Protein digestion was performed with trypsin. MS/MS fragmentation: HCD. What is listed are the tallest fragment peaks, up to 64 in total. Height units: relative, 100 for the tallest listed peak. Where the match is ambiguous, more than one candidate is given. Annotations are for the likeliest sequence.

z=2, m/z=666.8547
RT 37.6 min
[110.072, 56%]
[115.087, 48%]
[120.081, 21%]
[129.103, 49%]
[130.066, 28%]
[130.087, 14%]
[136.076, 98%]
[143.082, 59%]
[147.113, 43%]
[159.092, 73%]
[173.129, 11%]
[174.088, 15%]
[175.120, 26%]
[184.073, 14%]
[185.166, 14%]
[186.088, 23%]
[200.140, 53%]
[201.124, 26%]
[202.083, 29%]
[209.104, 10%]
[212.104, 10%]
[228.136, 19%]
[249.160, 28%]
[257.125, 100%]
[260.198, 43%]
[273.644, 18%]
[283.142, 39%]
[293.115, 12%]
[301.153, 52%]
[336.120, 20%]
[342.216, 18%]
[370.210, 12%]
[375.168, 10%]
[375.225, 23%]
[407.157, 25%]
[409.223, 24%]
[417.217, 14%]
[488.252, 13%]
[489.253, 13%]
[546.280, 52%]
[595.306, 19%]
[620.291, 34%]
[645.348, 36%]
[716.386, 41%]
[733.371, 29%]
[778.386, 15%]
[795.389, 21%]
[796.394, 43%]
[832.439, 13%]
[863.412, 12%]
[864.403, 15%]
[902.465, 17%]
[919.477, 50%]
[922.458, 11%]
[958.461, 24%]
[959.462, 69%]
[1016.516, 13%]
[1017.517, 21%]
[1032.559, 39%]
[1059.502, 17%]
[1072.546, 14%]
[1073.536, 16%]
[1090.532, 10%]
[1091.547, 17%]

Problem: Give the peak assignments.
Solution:
* 129.103 = y1-H2O
* 130.087 = y1-NH3
* 147.113 = y1
* 174.088 = a2
* 184.073 = b2-H2O
* 202.083 = b2
* 283.142 = b3-H2O
* 301.153 = b3
* 620.291 = y5
* 733.371 = y6
* 832.439 = y7
* 919.477 = y8
* 1032.559 = y9

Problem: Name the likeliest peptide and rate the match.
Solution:
#1 NSVISVISQEEK | 0.99

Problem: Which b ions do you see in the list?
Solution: b2 and b3.

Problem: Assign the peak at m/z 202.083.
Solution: m/z 202.083 is assigned as b2, that is, the first 2 residues (NS), charge 1+.

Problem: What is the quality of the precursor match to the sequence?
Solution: The theoretical value, m/z 666.8539, yields a relative error of +1.2 ppm.